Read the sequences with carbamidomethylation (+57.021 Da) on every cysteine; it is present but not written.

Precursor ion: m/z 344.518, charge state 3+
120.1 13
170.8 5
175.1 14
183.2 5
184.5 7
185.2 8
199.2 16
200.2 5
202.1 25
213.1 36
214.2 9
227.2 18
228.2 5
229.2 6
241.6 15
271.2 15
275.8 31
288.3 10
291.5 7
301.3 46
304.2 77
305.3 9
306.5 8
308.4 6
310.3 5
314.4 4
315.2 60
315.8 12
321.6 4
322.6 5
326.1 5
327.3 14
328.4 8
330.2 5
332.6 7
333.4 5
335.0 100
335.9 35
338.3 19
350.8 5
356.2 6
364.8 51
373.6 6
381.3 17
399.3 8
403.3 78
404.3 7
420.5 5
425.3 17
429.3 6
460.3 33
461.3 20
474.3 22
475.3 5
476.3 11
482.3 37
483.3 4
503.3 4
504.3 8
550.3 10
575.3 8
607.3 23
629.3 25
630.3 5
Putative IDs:
* RNPGGFVER | 99%
Modifications: none
Molecular formula: C44H70N16O13
Monoisotopic mass: 1030.5308 Da
Bonds covered: 6 of 8
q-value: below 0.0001
Observed mass: 1030.532 Da
Peak labels:
m/z 403.3: y3
m/z 304.2: y2 or y5^2
m/z 315.2: b6^2
m/z 364.8: b7^2
m/z 482.3: b5
m/z 213.1: b4^2
m/z 275.8: y4^2
m/z 629.3: b6
m/z 202.1: y3^2
m/z 607.3: y5
m/z 381.3: y7^2
m/z 425.3: b4
m/z 241.6: b5^2
m/z 271.2: b2
m/z 175.1: y1
m/z 120.1: imm F
m/z 550.3: y4
m/z 404.3: y3 13C
m/z 630.3: b6 13C
m/z 483.3: b5 13C

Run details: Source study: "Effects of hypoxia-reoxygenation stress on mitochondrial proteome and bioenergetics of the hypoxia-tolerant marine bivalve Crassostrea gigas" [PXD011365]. In terms of species, the sample is from Magallana gigas. Sample conditions: material: gill mitochondria; extract: phosphoprotein-enriched mitochondrial proteins. The proteins were cleaved with trypsin. Fragment masses are of low resolution, good to about 0.5 m/z.